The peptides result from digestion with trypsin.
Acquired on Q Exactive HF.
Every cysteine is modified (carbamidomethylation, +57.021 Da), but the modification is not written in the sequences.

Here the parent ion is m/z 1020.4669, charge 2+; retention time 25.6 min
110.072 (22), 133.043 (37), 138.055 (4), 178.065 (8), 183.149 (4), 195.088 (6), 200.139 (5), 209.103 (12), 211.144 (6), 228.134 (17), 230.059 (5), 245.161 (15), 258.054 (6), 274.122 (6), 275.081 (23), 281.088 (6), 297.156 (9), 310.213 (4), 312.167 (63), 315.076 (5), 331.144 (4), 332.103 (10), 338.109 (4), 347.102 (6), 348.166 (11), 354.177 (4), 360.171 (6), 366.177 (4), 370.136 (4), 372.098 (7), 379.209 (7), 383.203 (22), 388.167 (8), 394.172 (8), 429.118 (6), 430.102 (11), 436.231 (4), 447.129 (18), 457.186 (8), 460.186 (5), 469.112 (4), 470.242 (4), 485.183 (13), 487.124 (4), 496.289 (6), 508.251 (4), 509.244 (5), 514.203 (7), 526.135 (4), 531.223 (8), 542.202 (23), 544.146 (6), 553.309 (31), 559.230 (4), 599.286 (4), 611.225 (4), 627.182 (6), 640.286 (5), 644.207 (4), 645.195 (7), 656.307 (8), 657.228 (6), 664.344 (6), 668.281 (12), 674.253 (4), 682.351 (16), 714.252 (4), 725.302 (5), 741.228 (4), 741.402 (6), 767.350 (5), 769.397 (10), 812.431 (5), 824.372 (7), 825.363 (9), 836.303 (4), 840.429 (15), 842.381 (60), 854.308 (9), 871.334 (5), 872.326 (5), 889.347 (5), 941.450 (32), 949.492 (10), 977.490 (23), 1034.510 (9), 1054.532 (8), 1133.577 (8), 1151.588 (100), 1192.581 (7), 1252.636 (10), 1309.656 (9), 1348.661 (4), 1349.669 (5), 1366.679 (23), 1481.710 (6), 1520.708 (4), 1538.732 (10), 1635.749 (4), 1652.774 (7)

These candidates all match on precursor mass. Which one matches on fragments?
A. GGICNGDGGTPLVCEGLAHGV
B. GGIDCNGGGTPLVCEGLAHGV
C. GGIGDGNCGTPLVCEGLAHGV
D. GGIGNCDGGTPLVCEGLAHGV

A. b and y ions that find a matching peak: 20 for A, 15 for B, 13 for C and 17 for D.

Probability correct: 99%
Fragment ions: 312.17 (y(3)), 383.20 (y(4)), 496.29 (y(5)), 553.31 (y(6)), 682.35 (y(7)), 842.38 (y(8)), 941.45 (y(9)), 1054.53 (y(10)), 1151.59 (y(11)), 1252.64 (y(12)), 1309.66 (y(13)), 1366.68 (y(14)), 1481.71 (y(15)), 1538.73 (y(16)), 1652.77 (y(17)), 228.13 (b(3)), 388.17 (b(4)), 559.23 (b(6)), 674.25 (b(7)), 889.35 (b(10)), 664.34 (y(7)-H2O), 824.37 (y(8)-H2O), 1133.58 (y(11)-H2O), 1348.66 (y(14)-H2O), 1520.71 (y(16)-H2O), 1635.75 (y(17)-NH3), 485.18 (b(5)-NH3), 542.20 (b(6)-NH3), 657.23 (b(7)-NH3), 714.25 (b(8)-NH3), 871.33 (b(10)-H2O), 872.33 (b(10)-NH3), 200.14 (a(3)), 360.17 (a(4)), 183.15 (internal PL-CO), 195.09 (internal HG), 209.10 (internal AH), 211.14 (internal PL), 274.12 (internal IC), 275.08 (internal CN), 310.21 (internal PLV), 331.14 (internal GIC), 332.10 (internal CNG), 347.10 (internal CEG), 379.21 (internal GLAH), 447.13 (internal CNGD), 460.19 (internal CEGL), 470.24 (internal PLVC), 599.29 (internal PLVCE), 656.31 (internal PLVCEG), 110.07 (immonium H), 133.04 (immonium C(cam)), 1349.67 (y(14)-H2O iso1)